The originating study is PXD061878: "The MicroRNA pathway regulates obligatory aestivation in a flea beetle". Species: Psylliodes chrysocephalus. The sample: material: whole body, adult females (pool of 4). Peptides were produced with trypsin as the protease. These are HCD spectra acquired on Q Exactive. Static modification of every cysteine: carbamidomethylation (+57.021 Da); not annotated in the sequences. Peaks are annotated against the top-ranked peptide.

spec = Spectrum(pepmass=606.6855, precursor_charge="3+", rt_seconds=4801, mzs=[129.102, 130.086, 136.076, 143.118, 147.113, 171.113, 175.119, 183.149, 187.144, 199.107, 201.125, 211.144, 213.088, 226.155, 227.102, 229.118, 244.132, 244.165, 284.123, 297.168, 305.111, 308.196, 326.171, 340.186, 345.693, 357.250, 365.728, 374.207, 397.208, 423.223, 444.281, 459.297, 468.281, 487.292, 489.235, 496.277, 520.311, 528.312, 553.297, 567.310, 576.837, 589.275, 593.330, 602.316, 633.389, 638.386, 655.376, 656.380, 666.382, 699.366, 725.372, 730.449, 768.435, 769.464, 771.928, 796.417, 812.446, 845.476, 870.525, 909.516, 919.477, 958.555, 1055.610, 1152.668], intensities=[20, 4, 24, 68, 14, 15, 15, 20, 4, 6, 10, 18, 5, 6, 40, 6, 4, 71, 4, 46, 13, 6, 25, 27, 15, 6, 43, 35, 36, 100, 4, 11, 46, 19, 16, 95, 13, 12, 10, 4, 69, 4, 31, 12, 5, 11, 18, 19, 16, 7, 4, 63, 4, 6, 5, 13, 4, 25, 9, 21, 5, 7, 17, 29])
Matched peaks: [(129.102, "y1-18"), (130.086, "y1-17"), (136.076, "immonium Y"), (143.118, "a2"), (147.113, "y1"), (171.113, "b2"), (183.149, "internal-IP-28"), (199.107, "internal-PE-28"), (201.125, "internal-LD-28"), (211.144, "internal-IP"), (213.088, "internal-DP"), (226.155, "y2-18"), (227.102, "internal-PE"), (229.118, "internal-LD"), (244.165, "y2"), (308.196, "internal-PPL"), (326.171, "internal-PLD"), (340.186, "internal-IPE"), (357.250, "y3"), (365.728, "y6^2"), (374.207, "internal-PLY"), (397.208, "b4"), (423.223, "internal-PPLD"), (487.292, "internal-PLYI"), (489.235, "internal-DPLY"), (496.277, "internal-PELGV"), (520.311, "y4"), (528.312, "y9^2"), (567.310, "b6"), (576.837, "y10^2"), (593.330, "internal-PELGVP"), (638.386, "a7"), (666.382, "b7"), (699.366, "internal-PLDPLY"), (730.449, "y6"), (845.476, "y7"), (958.555, "y8"), (1055.610, "y9"), (1152.668, "y10")]
Candidates: {"GIPELGVPPLDPLYIPK": "99%"}
Modified residues: none
Bonds covered: 12 of 16
Protein: Hemolymph juvenile hormone binding protein (PSYICH_LOCUS113, A0A9P0CGA9)
Position in protein: 55-71
Precursor neutral mass: 1817.035 Da